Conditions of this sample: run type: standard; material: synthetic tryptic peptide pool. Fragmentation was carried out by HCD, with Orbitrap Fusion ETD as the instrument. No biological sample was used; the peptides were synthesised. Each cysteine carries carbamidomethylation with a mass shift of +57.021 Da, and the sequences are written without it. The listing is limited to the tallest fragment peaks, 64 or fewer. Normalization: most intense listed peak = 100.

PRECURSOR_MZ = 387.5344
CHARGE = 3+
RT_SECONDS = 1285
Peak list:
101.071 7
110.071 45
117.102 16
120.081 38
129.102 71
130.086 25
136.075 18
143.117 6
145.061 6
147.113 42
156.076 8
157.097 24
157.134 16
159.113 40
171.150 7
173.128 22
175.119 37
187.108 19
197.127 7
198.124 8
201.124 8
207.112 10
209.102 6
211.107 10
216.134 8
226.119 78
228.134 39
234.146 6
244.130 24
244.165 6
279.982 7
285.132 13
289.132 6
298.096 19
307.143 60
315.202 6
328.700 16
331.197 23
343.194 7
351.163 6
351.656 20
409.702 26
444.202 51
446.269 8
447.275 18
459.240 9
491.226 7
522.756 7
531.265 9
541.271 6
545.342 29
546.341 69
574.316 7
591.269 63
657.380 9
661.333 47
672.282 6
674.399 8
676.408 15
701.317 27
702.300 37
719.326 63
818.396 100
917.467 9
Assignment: VGSVVQFHCK (confidence 99%)
Chemical formula: C51H81N15O14S
Calculated monoisotopic mass: 1159.5808 Da
Intensity explained: 66%
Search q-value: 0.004
Precursor neutral mass: 1159.581 Da
Residues whose order the peaks leave open: none
Explained peaks: 101.071 [Imm-Q], 110.071 [Imm-H], 120.081 [Imm-F], 129.102 [a2], 130.086 [y1-NH3], 145.061 [GS internal], 147.113 [y1], 157.097 [b2], 159.113 [SV-CO internal], 187.108 [SV internal], 216.134 [a3], 226.119 [b3-H2O], 228.134 [VQ internal], 244.130 [b3], 285.132 [FH internal], 289.132 [y2-H2O], 298.096 [HC internal], 307.143 [y2], 315.202 [a4], 343.194 [b4], 351.656 [y5-NH3^2+], 409.702 [y6^2+], 444.202 [y3], 459.240 [y7^2+], 522.756 [y9-NH3^2+], 531.265 [y9^2+], 591.269 [y4], 702.300 [y5-NH3], 719.326 [y5], 818.396 [y6], 917.467 [y7]